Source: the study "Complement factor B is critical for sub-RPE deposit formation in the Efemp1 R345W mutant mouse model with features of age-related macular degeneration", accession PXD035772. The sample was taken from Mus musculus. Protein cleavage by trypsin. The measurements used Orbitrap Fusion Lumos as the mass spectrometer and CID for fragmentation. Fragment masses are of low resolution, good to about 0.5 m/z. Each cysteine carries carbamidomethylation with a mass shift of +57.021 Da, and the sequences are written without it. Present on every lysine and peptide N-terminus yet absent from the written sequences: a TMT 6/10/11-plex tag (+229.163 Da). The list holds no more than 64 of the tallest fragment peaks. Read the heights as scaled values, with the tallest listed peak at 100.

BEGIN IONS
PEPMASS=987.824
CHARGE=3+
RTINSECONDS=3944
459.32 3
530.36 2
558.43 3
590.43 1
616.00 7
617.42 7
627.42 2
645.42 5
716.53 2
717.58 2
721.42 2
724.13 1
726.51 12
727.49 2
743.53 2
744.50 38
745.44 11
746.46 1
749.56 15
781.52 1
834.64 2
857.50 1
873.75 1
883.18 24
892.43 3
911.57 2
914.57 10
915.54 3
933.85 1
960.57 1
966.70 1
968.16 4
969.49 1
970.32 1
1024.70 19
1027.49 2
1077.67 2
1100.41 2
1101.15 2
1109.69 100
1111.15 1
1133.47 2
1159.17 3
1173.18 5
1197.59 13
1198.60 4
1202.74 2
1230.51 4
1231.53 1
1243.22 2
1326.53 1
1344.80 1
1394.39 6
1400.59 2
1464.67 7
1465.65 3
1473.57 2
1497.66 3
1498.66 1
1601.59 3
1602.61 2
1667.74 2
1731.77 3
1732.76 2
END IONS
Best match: QTVSVP[+15.9949]GP[+15.9949]P[+15.9949]GPP[+15.9949]GPP[+15.9949]GPP[+15.9949]GAM[+15.9949]GASAGQVR
Chance of being right: 70%
Also possible: none of these (30%)
Fragment annotation: y24++ (1109.69); b5 (744.50); y19++ (883.18); y22++ (1024.70); y16++ (749.56); b10 (1197.59); b5-H2O (726.51); y8 (745.44); b7 (914.57); b13 (1464.67); y6 (617.42); y13++ (616.00); b28++ (1394.39); b4 (645.42); b23++ (1173.18); b10 isotope (1198.60); y21++ (968.16); y13 (1230.51); b16 (1731.77); b13 isotope (1465.65); y9 (892.43); b7 isotope (915.54); b3 (558.43); y16 (1497.66); y25++ (1159.17); b4-H2O (627.42); y26++ (1202.74); b8 (1027.49); b5-H2O isotope (727.49); b16 isotope (1732.76); y16 isotope (1498.66); y8 isotope (746.46); y13 isotope (1231.53)